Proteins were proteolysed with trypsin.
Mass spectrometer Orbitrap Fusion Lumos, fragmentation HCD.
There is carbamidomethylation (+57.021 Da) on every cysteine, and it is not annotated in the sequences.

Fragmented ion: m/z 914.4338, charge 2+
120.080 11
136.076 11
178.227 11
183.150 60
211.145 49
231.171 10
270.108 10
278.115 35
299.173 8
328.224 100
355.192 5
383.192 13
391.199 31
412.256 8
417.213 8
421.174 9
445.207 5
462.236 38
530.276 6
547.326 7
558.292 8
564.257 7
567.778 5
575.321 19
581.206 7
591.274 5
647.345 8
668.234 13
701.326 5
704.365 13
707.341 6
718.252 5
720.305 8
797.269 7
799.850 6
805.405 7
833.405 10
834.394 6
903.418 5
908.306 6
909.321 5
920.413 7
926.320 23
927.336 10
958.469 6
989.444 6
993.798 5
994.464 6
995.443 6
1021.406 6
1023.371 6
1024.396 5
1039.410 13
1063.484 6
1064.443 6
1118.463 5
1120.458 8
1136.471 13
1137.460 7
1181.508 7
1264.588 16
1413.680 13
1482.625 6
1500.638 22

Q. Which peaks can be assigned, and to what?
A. 231.171 (y2) | 328.224 (y3) | 647.345 (y6) | 278.115 (b2) | 391.199 (b3) | 462.236 (b4) | 575.321 (b5) | 704.365 (b6) | 833.405 (b7) | 1181.508 (b10) | 1500.638 (b13) | 445.207 (b4-NH3) | 558.292 (b5-NH3) | 903.418 (b8-NH3) | 1482.625 (b13-H2O) | 547.326 (a5) | 183.150 (internal PI-CO) | 211.145 (internal PI) | 270.108 (internal GDP) | 299.173 (internal NLA) | 383.192 (internal GDPI) | 412.256 (internal NLAI) | 421.174 (internal TFGD) | 120.080 (imm F) | 136.076 (imm Y)

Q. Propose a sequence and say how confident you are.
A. YNLAIEESCTFGDPIV [0.99]

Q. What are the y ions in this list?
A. y2, y3 and y6.

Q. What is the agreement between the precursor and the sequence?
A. The error is +7.3 ppm, given a calculated m/z of 914.4271.